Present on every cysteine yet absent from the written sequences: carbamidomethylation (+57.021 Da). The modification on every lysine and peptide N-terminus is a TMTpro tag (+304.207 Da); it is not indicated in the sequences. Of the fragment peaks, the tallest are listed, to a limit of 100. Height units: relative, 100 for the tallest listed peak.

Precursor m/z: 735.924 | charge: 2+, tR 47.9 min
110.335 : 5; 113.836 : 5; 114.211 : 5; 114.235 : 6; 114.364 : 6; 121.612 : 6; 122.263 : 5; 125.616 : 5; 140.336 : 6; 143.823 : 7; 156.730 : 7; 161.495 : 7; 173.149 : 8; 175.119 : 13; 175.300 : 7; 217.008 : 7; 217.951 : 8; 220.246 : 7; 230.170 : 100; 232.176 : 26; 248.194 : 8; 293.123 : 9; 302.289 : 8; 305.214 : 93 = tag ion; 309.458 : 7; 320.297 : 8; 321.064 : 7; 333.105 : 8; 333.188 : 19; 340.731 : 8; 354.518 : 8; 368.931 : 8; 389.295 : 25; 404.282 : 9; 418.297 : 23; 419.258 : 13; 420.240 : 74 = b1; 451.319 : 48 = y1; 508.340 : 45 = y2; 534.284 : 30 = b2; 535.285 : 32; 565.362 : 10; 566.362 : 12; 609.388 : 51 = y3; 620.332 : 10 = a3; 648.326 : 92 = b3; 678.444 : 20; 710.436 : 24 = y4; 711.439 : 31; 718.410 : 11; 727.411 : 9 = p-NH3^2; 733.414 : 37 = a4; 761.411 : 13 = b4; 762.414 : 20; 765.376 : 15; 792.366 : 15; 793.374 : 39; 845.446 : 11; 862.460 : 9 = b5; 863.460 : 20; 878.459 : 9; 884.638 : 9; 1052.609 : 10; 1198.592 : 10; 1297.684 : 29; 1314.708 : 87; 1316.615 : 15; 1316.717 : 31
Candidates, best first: {"DNNITTGK": "uncertain", "DNNLTTGK": "uncertain"}
The I/L forms fit the peaks equally well.
Observed mass: 1469.833 Da

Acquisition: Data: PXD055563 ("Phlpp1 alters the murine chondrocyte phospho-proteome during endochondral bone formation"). Derived from Mus musculus. Recorded for this sample: material: chondrocytes; extract: total protein (unenriched); fraction: 02. Digestion enzyme: trypsin. The mass spectrometer was Orbitrap Fusion Lumos.